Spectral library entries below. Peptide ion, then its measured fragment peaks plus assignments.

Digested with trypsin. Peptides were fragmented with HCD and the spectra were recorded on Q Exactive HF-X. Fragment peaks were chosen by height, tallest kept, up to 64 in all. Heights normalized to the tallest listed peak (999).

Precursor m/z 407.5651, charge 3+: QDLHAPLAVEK
204.137  999
129.104  964 "y1-H2O"
497.326  921
548.253  801 "b5-NH3"
610.411  793
147.115  791 "y1"
667.433  565
130.088  562 "y1-NH3"
446.267  471 "y4"
477.215  437 "b4-NH3"
582.415  433
120.083  387
258.148  370 "y2-H2O"
384.241  328
186.126  318
276.159  309 "y2"
656.406  305 "y6"
469.330  299
328.706  260 "y6++"
375.228  238 "y3"
685.445  228
110.073  219 "imm(H)"
238.619  214 "b4-H2O++"
645.307  185 "b6-NH3"
449.221  179
476.233  161 "b4-H2O"
399.264  153
282.185  151 "int APL"
559.352  151 "y5"
317.222  145
224.622  141
686.466  132
758.391  131 "b7-NH3"
398.763  129
143.120  125 "int AV-CO"
171.115  116 "int AV"
639.442  112
240.138  110
183.152  109 "int PL-CO"
187.110  109
727.447  102 "y7"
588.344  100
829.430  92 "b8-NH3"
199.182  85
520.254  85
211.148  73 "int PL"
381.254  69 "int PLAV"
239.113  67 "b4-NH3++"
480.299  66
102.057  65 "imm(E)"
432.756  64 "y8++"
686.352  63
547.270  58 "b5-H2O"
247.624  56 "b4++"
251.153  56 "int LH"
366.183  55 "int DLH"
300.946  55
339.170  55 "b3-H2O"
538.778  55
101.072  54 "a1"
371.243  53
414.729  52 "b8-H2O++"
602.332  51
684.457  51
Confidence in the match: firm, 99%